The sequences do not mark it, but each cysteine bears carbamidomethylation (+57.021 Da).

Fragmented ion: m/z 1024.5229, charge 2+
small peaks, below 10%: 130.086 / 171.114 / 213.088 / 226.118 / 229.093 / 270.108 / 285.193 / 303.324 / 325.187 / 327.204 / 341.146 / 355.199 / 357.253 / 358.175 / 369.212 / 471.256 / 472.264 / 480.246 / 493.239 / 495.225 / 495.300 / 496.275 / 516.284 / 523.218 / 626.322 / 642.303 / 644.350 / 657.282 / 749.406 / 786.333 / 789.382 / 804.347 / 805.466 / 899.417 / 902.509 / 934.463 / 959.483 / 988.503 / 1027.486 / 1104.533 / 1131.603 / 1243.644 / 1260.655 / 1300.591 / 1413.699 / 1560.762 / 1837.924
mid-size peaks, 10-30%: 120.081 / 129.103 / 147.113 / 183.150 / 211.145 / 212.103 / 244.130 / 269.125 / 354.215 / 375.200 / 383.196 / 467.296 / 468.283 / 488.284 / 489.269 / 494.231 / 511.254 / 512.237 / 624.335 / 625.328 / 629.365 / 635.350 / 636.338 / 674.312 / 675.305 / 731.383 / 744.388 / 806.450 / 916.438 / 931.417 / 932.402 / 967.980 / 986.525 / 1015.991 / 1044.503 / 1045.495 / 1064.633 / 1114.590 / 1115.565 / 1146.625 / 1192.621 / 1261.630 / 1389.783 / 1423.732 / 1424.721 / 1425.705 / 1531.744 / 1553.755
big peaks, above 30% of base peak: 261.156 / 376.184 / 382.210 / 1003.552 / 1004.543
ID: LPNGLEYEQPTGLFIN(deam)NK (95%)
PTMs: deamidation on N16 | Molecular formula: C93H142N22O30 | Theoretical neutral mass: 2047.0262 Da | Mass error: +2.5 ppm
Peak annotations:
120.081 immonium F
129.103 y1-H2O
130.086 y1-NH3
147.113 y1
171.114 int GL
183.150 a2
211.145 b2
212.103 int PN
226.118 int QP
244.130 y2-NH3
261.156 y2
269.125 int PNG
325.187 b3
354.215 a4
358.175 y3-H2O
369.212 int PTGL
376.184 y3
382.210 b4
467.296 a5
471.256 y4-H2O
489.269 y4
495.300 b5
511.254 int PNGLE
516.284 int PTGLF
624.335 b6
629.365 int PTGLFI
636.338 y5
674.312 int PNGLEY
806.450 y7
899.417 b8-NH3
916.438 b8
967.980 y17++
986.525 y9-H2O
1004.543 y9
1027.486 b9-NH3
1044.503 b9
1114.590 y10-H2O
1115.565 y10-NH3
1243.644 y11-H2O
1261.630 y11
1424.721 y12
1553.755 y13
1837.924 y16

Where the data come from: The enzyme used for digestion was trypsin. How were the ions fragmented? By HCD.